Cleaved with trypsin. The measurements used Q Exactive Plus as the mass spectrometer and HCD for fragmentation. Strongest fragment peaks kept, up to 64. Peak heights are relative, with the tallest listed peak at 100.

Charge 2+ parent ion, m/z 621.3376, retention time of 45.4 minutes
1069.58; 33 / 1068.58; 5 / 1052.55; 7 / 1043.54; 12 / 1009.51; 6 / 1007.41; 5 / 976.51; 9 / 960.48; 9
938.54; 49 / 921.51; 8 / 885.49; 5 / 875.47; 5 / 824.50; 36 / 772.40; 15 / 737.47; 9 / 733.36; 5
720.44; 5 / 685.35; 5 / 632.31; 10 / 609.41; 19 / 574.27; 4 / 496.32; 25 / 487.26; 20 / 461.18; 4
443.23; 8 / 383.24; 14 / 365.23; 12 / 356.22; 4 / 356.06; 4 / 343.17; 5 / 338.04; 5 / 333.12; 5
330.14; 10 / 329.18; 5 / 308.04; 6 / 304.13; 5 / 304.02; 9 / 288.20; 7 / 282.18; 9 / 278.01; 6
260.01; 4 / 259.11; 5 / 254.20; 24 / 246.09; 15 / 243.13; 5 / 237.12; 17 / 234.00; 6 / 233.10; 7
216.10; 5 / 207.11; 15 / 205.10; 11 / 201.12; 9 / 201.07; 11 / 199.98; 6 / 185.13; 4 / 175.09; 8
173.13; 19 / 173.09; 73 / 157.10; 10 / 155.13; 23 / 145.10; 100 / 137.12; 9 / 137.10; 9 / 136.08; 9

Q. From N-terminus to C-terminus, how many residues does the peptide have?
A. Number of residues: 11.

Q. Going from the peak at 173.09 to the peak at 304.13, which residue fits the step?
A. Gap: 131.04 | Match: methionine (M) | Residue mass: 131.04

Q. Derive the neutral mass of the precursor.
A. First m/z − 1.00728, then × 2: 1240.661 Da.

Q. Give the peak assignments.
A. 145.10 = a2; 173.09 = b2; 938.54 = y8; 824.50 = y7; 1069.58 = y9; 496.32 = y4; 254.20 = y2; 155.13 = y1; 609.41 = y5; 246.09 = internal MN; 383.24 = y3; 365.23 = y3-H2O; 330.14 = internal NSQ; 137.12 = y1-H2O; 737.47 = y6; 921.51 = y8-NH3; 1052.55 = y9-NH3; 720.44 = y6-NH3; 329.18 = internal SQI; 216.10 = internal SQ; 333.12 = internal MNS; 243.13 = internal LE; 304.13 = b3; 356.22 = internal ILE; 461.18 = internal MNSQ

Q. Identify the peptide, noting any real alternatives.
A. TAMNSQILEVK[Label:13C(6)15N(2)] (firm, 99%)

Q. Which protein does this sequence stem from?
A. Zinc finger protein 292 (ZNF292, O60281), residues 1764 to 1774.

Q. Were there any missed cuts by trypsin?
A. There are none.

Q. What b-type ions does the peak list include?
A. b2 and b3.

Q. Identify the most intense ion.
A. The signal at m/z 145.10 is annotated a2: the first 2 residues (TA), charge 1+, minus CO.